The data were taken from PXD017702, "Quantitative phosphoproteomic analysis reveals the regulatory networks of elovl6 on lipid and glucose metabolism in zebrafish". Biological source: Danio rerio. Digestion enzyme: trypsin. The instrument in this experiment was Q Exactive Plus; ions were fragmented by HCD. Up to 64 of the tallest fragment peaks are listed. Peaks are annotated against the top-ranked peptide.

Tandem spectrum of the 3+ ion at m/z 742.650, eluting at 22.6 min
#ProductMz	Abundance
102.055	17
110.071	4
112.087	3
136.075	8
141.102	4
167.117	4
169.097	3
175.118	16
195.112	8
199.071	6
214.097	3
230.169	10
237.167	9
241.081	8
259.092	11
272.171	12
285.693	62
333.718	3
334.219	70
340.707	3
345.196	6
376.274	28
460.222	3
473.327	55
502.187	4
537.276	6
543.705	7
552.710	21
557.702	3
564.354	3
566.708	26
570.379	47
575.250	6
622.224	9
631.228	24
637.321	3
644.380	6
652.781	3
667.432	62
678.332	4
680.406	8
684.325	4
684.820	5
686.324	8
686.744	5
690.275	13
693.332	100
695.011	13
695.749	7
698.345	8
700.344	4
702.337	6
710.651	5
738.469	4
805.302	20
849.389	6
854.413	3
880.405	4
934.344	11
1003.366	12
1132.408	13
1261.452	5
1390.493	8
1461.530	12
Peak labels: 376.27 -> y1, 473.33 -> y2, 237.17 -> y2 2+, 570.38 -> y3, 285.69 -> y3 2+, 667.43 -> y4, 334.22 -> y4 2+, 738.47 -> y5, 345.20 -> b1, 460.22 -> b2, 575.25 -> b3, 690.28 -> b4, 805.30 -> b5, 934.34 -> b6, 1003.37 -> b7-H3PO4, 1132.41 -> b8-H3PO4, 1261.45 -> b9-H3PO4, 1390.49 -> b10-H3PO4, 1461.53 -> b11-H3PO4, 141.10 -> int(AP-CO), 167.12 -> int(PP-CO), 169.10 -> int(AP), 195.11 -> int(PP), 241.08 -> int(EE-H2O), 259.09 -> int(EE), 102.06 -> E immonium, 230.17 -> cleaved tag
Peptide: [TMT6plex]-DDDDDES[Phospho]EEEAPPPK[TMT6plex] [almost certain, 99%]
Chemical formula: C83[13C]8H139N18[15N]2O42P; Backbone bonds with an ion: 11 of 14; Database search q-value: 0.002; Source protein: Nucleolin (ncl, F1R6L6); Specificity: one end was not made by the enzyme; Order taken from the database: S7-E10